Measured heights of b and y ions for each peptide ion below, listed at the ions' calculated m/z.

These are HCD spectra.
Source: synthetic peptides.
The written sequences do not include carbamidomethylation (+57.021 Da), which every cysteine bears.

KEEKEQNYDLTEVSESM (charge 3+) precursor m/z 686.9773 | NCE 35
150.058, 88 <y1>
237.090, 100 <y2>
258.145, 24 <b2>
366.133, 2 <y3>
387.187, 10 <b3>
453.165, 2 <y4>
515.282, 9 <b4>
582.762, 25 <b9++>
639.304, 9 <b10++>
644.325, 5 <b5>
689.828, 12 <b11++>
754.349, 22 <b12++>
772.384, 17 <b6>
803.883, 4 <b13++>
886.427, 5 <b7>
1164.517, 5 <b9>
1277.601, 4 <b10>

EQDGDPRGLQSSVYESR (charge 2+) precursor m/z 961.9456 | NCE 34
175.119, 3 <y1>
258.108, 1 <b2>
262.151, 11 <y2>
391.194, 1 <y3>
554.257, 1 <y4>
641.331, 1 <y11++>
653.325, 1 <y5>
689.857, 100 <y12++>
740.357, 1 <y6>
775.882, 2 <y14++>
827.389, 2 <y7>
833.395, 1 <y15++>
897.424, 1 <y16++>
955.448, 2 <y8>
1068.532, 1 <y9>
1125.553, 5 <y10>

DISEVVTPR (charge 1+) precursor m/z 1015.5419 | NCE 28
175.119, 7 <y1>
229.118, 3 <b2>
272.172, 18 <y2>
316.150, 7 <b3>
373.219, 7 <y3>
445.193, 15 <b4>
472.288, 2 <y4>
544.261, 20 <b5>
571.356, 32 <y5>
643.330, 12 <b6>
700.399, 2 <y6>
744.377, 12 <b7>
787.431, 4 <y7>
841.430, 2 <b8>
900.515, 100 <y8>

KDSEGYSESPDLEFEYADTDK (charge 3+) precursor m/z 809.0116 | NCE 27
147.113, 6 <y1>
244.129, 6 <b2>
262.140, 10 <y2>
331.161, 4 <b3>
356.661, 1 <y6++>
363.187, 24 <y3>
384.164, 1 <b7++>
448.685, 2 <b8++>
460.204, 13 <b4>
478.214, 35 <y4>
492.201, 6 <b9++>
494.717, 14 <y8++>
517.225, 5 <b5>
540.728, 2 <b10++>
549.251, 45 <y5>
559.238, 1 <y9++>
598.241, 13 <b11++>
615.780, 3 <y10++>
654.783, 13 <b12++>
680.289, 35 <b6>
712.315, 93 <y6>
719.304, 14 <b13++>
721.820, 51 <y12++>
765.336, 10 <y13++>
767.321, 13 <b7>
792.839, 5 <b14++>
841.357, 63 <y7>
857.360, 3 <b15++>
873.373, 1 <y15++>
896.363, 33 <b8>
983.395, 58 <b9>
988.426, 100 <y8>
1080.448, 2 <b10>
1117.468, 39 <y9>
1195.475, 43 <b11>
1230.552, 11 <y10>
1308.559, 13 <b12>
1345.579, 8 <y11>
1437.602, 21 <b13>
1442.632, 11 <y12>
1529.664, 2 <y13>
1584.670, 2 <b14>
1713.713, 1 <b15>

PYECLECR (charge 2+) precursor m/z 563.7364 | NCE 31
175.119, 5 <y1>
261.123, 26 <b2>
335.150, 17 <y2>
369.157, 1 <y5++>
390.166, 12 <b3>
433.678, 1 <y6++>
464.192, 11 <y3>
515.210, 2 <y7++>
550.197, 3 <b4>
577.276, 14 <y4>
663.281, 1 <b5>
737.307, 47 <y5>
792.323, 2 <b6>
866.349, 100 <y6>
1029.413, 79 <y7>

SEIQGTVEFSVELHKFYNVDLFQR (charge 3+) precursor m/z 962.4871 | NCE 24
175.119, 3 <y1>
217.082, 52 <b2>
303.178, 1 <y2>
330.166, 26 <b3>
458.225, 13 <b4>
515.246, 7 <b5>
563.330, 9 <y4>
616.294, 7 <b6>
665.351, 5 <y10++>
678.357, 4 <y5>
715.362, 5 <b7>
733.881, 5 <y11++>
777.425, 1 <y6>
790.423, 4 <y12++>
842.931, 1 <b15++>
844.405, 4 <b8>
854.944, 6 <y13++>
891.468, 21 <y7>
904.478, 5 <y14++>
916.465, 3 <b16++>
947.994, 13 <y15++>
991.473, 2 <b9>
997.997, 3 <b17++>
1021.528, 21 <y16++>
1054.532, 7 <y8>
1078.505, 2 <b10>
1086.050, 39 <y17++>
1135.584, 31 <y18++>
1186.108, 18 <y19++>
1201.600, 8 <y9>
1214.618, 100 <y20++>
1278.648, 35 <y21++>
1329.695, 2 <y10>
1335.190, 10 <y22++>
1466.754, 2 <y11>
1579.838, 1 <y12>

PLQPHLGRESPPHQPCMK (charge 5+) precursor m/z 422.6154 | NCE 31
147.113, 42 <y1>
211.144, 28 <b2>
268.122, 12 <y4++>
278.153, 26 <y2>
287.161, 10 <b5++>
339.203, 26 <b3>
343.526, 4 <b9+++>
372.537, 58 <b10+++>
404.888, 32 <b11+++>
437.239, 3 <b12+++>
438.184, 35 <y3>
482.925, 4 <b13+++>
512.919, 11 <y13+++>
514.785, 8 <b9++>
525.611, 4 <b14+++>
535.237, 100 <y4>
558.301, 43 <b10++>
558.605, 13 <y14+++>
573.314, 4 <b5>
590.956, 16 <y15+++>
606.828, 11 <b11++>
655.354, 9 <b12++>
712.332, 5 <y12++>
768.874, 9 <y13++>
837.404, 4 <y14++>
897.407, 3 <y7>

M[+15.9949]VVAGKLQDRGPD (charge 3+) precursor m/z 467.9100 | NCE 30
134.045, 8 <y1>
231.098, 5 <y2>
247.111, 17 <b2>
288.119, 2 <y3>
346.180, 12 <b3>
400.698, 1 <y7++>
444.220, 8 <y4>
464.746, 10 <y8++>
493.257, 41 <y9++>
528.775, 94 <y10++>
559.247, 19 <y5>
578.309, 100 <y11++>
627.844, 13 <y12++>
687.306, 28 <y6>
800.390, 35 <y7>
985.506, 9 <y9>
1056.543, 4 <y10>

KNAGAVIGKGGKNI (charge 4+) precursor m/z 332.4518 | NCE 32
132.102, 12 <y1>
225.138, 12 <y7+++>
243.145, 50 <b2>
246.145, 9 <y2>
308.692, 17 <y6++>
314.182, 29 <b3>
337.203, 89 <y7++>
371.204, 39 <b4>
374.240, 7 <y3>
393.745, 50 <y8++>
431.261, 5 <y4>
442.241, 100 <b5>
488.283, 56 <y5>
541.327, 14 <b12++>
616.378, 14 <y6>
673.399, 77 <y7>
786.483, 8 <y8>

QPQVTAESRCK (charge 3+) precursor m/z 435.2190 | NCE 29
147.113, 4 <y1>
226.119, 6 <b2>
275.642, 35 <y4++>
307.143, 4 <y2>
340.163, 14 <y5++>
354.177, 16 <b3>
375.682, 42 <y6++>
426.206, 100 <y7++>
463.245, 5 <y3>
475.740, 38 <y8++>
539.769, 16 <y9++>
550.277, 47 <y4>
579.272, 15 <b10++>
588.296, 7 <y10++>
679.319, 52 <y5>
750.356, 42 <y6>
851.404, 28 <y7>
950.472, 6 <y8>

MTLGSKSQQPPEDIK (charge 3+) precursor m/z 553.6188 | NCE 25
147.113, 7 <y1>
233.095, 30 <b2>
260.197, 18 <y2>
346.180, 1 <b3>
349.690, 9 <y6++>
375.224, 2 <y3>
403.201, 1 <b4>
417.213, 1 <b8++>
481.242, 2 <b9++>
490.233, 1 <b5>
504.266, 1 <y4>
521.264, 1 <y9++>
529.769, 1 <b10++>
585.312, 3 <y10++>
601.319, 7 <y5>
628.828, 8 <y11++>
657.338, 55 <y12++>
698.372, 39 <y6>
700.330, 1 <b13++>
705.360, 7 <b7>
713.880, 100 <y13++>
764.404, 53 <y14++>
826.430, 2 <y7>
833.419, 3 <b8>
954.489, 1 <y8>
961.477, 5 <b9>
1041.521, 3 <y9>

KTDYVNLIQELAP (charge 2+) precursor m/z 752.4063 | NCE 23
116.071, 74 <y1>
187.108, 40 <y2>
538.293, 14 <b9++>
557.293, 5 <y5>
602.814, 100 <b10++>
607.309, 12 <b5>
659.356, 55 <b11++>
694.875, 69 <b12++>
834.436, 8 <b7>
947.520, 24 <b8>
1075.578, 7 <b9>
1204.621, 23 <b10>
1317.705, 18 <b11>
1388.742, 27 <b12>